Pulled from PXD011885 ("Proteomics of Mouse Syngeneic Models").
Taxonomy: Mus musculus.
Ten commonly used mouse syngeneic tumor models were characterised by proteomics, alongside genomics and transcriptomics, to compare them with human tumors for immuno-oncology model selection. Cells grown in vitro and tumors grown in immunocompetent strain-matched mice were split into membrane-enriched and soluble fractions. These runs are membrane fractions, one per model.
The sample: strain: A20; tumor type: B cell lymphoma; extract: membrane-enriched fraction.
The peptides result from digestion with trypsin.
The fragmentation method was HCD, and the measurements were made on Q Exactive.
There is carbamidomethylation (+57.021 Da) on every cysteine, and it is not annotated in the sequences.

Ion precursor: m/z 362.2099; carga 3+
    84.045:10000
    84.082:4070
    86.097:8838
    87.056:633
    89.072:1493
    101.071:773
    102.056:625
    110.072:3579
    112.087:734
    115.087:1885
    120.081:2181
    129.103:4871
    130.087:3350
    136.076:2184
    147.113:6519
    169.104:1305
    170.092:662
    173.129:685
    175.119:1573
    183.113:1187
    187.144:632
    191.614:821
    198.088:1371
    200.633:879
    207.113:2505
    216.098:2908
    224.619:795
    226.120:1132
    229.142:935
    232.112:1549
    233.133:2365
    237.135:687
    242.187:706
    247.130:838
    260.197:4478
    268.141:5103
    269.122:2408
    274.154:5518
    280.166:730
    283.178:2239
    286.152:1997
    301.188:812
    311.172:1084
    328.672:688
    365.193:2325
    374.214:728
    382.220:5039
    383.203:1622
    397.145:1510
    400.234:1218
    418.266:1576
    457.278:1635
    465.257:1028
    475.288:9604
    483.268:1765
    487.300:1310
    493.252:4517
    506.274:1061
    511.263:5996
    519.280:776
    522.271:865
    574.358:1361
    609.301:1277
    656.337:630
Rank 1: ERPQVGGTIK (0.99)
Modifications: none
Explained intensity: 68%
Cleavages seen: 7 of 9
Protein: Cytochrome b-245 light chain (Cyba, Q61462)
Taxon: Mus musculus
Precursor neutral mass: 1083.608 Da
Identified fragments:
mz,ion
147.11,y1
260.20,y2
418.27,y4
475.29,y5
574.36,y6
400.23,y8^2
286.15,b2
383.20,b3
511.26,b4
129.10,y1-18
130.09,y1-17
242.19,y2-18
200.63,y4-18^2
457.28,y5-18
229.14,y5-18^2
268.14,b2-18
269.12,b2-17
365.19,b3-18
493.25,b4-18
247.13,b4-18^2
102.06,a1
483.27,a4
198.09,int(GGT-18)
216.10,int(GGT)
226.12,int(PQ)
382.22,int(RPQ)
84.05,E-18 immonium
84.08,K-17 immonium
86.10,L/I immonium
101.07,Q immonium
112.09,R-17 immonium